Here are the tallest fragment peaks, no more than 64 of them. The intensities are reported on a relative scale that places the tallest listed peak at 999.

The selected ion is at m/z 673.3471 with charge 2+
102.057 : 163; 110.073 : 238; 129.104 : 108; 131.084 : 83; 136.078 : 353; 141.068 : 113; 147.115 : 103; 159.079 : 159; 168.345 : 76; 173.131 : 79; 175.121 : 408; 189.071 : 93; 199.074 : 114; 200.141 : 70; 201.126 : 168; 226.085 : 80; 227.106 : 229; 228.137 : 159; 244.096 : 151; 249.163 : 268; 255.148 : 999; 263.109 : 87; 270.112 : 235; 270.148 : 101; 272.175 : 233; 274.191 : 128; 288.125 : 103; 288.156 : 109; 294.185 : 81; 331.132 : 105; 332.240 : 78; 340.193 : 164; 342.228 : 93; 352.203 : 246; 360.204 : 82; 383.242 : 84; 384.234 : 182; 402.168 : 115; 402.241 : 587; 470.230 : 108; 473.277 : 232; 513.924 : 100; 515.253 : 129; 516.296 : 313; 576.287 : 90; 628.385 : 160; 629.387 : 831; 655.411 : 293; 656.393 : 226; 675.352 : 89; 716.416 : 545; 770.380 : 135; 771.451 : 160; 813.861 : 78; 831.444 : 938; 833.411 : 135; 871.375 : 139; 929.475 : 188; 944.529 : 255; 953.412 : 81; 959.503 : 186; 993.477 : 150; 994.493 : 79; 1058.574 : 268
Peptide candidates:
  ASENLDSLNQVR (confidence 0.99)
Chemical formula: C54H92N18O22 | Theoretical neutral mass: 1344.6634 Da | Precursor mass error: +12.1 ppm | Bond coverage: 9 of 11 | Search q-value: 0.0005 | Source protein: Phenylalanine--tRNA ligase alpha subunit (pheS, A0AAW9K7Y8) | Residues: 20-31 | Organism: Carnobacterium maltaromaticum | Order taken from the database: A1-S2, N9-Q10
Assigned peaks:
y1+ +R: 175.121
y2+ +V: 274.191
y4+ +NQ: 516.296
y5+ +L: 629.387
y6+ +S: 716.416
y7+ +D: 831.444
y8+ +L: 944.529
y9+ +N: 1058.574
b2+ +AS: 159.079
b3+ +E: 288.125
b4+ +N: 402.168
b5+ +L: 515.253
b2-H2O+: 141.068
b3-H2O+: 270.112
a2+: 131.084
internal SEN: 331.132
imm E: 102.057

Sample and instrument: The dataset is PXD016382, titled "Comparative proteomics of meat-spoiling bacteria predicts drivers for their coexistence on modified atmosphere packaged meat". Experimental condition: material: bacterial cells; medium: meat simulation medium; time: exponential growth phase. Proteolysis was carried out with trypsin. Data were collected with HCD fragmentation on Q Exactive HF-X.